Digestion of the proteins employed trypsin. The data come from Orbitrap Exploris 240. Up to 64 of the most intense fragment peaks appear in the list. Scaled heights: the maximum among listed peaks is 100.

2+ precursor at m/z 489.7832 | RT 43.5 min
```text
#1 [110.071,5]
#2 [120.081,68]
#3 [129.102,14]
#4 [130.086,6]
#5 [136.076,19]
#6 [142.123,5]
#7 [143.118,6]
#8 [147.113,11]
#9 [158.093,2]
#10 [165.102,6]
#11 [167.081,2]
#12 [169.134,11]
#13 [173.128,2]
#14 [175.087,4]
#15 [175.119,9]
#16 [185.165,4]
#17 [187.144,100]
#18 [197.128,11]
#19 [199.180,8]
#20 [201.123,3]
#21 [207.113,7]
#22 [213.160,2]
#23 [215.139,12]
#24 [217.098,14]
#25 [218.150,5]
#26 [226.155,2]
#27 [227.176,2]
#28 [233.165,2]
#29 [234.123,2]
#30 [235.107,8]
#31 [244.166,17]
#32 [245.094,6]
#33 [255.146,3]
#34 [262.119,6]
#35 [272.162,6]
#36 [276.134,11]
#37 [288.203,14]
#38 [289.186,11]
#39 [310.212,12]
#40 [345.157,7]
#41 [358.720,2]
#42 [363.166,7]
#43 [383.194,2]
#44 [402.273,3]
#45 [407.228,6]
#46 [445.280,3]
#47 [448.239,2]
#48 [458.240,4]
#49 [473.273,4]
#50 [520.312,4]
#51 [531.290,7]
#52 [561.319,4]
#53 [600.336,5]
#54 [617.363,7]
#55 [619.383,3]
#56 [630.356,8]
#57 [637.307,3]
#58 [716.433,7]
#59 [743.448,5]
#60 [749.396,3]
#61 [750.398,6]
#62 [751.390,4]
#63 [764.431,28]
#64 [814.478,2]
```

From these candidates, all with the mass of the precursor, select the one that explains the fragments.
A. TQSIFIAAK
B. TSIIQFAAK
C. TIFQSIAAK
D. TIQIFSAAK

Candidate C. Matching b and y ions: 4 for A, 3 for B, 7 for C and 5 for D.

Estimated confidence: almost certain
Assigned peaks: immonium F (120.081), y1-H2O (129.102), y1-NH3 (130.086), y1 (147.113), a2 (187.144), b2-H2O (197.128), y2-NH3 (201.123), b2 (215.139), y2 (218.150), y3-NH3 (272.162), int FQ (276.134), y3 (289.186), int FQS-H2O (345.157), int FQS (363.166), y4 (402.273), y6-NH3 (600.336), y6 (617.363), y7 (764.431)